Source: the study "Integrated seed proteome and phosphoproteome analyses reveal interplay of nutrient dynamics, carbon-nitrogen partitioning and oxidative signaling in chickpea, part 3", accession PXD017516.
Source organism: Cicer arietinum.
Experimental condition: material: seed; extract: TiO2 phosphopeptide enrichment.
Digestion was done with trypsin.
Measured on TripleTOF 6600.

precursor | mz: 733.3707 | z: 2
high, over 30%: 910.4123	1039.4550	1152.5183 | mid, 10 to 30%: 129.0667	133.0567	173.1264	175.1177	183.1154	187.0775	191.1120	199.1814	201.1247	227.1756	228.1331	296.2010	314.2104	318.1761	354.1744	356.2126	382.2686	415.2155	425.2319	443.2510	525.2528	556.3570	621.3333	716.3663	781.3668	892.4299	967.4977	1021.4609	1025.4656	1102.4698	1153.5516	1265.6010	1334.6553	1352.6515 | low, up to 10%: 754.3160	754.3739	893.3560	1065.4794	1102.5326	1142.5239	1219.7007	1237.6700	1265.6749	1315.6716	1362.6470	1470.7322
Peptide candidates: {"ISLLEEC(cam)GFLER": 0.99}
Calculated monoisotopic mass: 1464.7283 Da | Bond coverage: 8 of 11 | Protein: N-terminal acetyltransferase A complex auxiliary subunit NAA15-like (LOC101494830, A0A1S2YMC2) | Residues: 196-207 | Organism: Cicer arietinum | Observed mass: 1464.727 Da | Residues whose order the peaks leave open: G8-E11
Fragment ions:
ion	m/z
a2	173.1264
y1	175.1177
b2-H2O	183.1154
internal LL-CO	199.1814
b2	201.1247
internal LL	227.1756
b3-H2O	296.2010
b3	314.2104
internal SLLE	443.2510
y5	621.3333
y6	781.3668
y7	910.4123
y8-H2O	1021.4609
y8	1039.4550
y9	1152.5183
y10	1265.6010
y11-H2O	1334.6553
y11	1352.6515